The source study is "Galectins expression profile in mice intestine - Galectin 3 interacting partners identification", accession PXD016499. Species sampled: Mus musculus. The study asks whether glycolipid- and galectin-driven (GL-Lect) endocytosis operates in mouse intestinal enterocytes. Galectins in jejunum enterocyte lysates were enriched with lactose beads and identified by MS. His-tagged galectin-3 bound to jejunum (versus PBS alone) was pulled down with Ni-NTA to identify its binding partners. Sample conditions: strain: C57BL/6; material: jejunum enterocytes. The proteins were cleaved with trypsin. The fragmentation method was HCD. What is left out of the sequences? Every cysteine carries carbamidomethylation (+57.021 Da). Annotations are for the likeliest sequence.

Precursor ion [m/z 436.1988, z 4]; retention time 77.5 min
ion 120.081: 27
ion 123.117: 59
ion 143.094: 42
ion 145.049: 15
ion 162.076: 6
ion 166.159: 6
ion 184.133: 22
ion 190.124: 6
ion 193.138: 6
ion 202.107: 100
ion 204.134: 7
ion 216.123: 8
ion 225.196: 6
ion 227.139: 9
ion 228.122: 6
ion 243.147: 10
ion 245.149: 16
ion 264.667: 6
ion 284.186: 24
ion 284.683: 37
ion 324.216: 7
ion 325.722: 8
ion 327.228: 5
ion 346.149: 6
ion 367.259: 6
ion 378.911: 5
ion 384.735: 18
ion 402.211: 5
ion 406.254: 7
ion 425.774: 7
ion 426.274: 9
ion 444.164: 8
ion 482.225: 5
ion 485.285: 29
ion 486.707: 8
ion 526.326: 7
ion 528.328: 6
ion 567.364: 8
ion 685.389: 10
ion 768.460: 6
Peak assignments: no ion series assigned
Proposed sequence: no confident match
Precursor neutral mass: 1740.766 Da